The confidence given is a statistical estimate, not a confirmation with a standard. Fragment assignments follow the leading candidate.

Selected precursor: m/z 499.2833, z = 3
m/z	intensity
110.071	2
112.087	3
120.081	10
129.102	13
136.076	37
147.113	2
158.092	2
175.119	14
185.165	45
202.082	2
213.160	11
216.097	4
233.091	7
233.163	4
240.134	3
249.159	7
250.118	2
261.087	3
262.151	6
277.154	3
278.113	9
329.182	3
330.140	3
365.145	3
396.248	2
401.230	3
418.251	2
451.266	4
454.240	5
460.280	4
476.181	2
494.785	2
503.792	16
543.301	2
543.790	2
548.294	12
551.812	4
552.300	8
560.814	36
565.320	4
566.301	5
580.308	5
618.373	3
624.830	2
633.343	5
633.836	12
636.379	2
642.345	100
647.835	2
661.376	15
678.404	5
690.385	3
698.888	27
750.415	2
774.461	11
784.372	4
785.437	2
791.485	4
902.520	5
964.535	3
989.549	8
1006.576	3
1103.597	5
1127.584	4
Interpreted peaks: 175.12 [y1], 262.15 [y2], 418.25 [y3], 565.32 [y4], 678.40 [y5], 791.49 [y6], 396.25 [y6²⁺], 460.28 [y7²⁺], 1006.58 [y8], 503.79 [y8²⁺], 560.81 [y9²⁺], 642.35 [y10²⁺], 698.89 [y11²⁺], 213.16 [b2], 158.09 [y1-NH3], 548.29 [y4-NH3], 774.46 [y6-NH3], 902.52 [y7-NH3], 989.55 [y8-NH3], 494.79 [y8-H2O²⁺], 1103.60 [y9-NH3], 551.81 [y9-H2O²⁺], 552.30 [y9-NH3²⁺], 633.34 [y10-H2O²⁺], 633.84 [y10-NH3²⁺], 185.17 [a2], 202.08 [NS internal], 216.10 [SQ internal], 249.16 [LY-CO internal], 250.12 [YN-CO internal], 277.15 [LY internal], 278.11 [YN internal], 329.18 [SQL internal], 330.14 [NSQ internal], 365.15 [YNS internal], 112.09 [R-NH3 immonium], 120.08 [F immonium], 136.08 [Y immonium]
Top hit: VLYNSQLLFRSR - very strong
Modifications: none; Formula: C68H110N20O18; Precursor mass error: -1.8 ppm; Share of listed intensity explained: 81%; Cleavages seen: 11 of 11

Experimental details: Conditions of this sample: run type: standard. The data were collected using HCD fragmentation. No biological sample was used; the peptides were synthesised.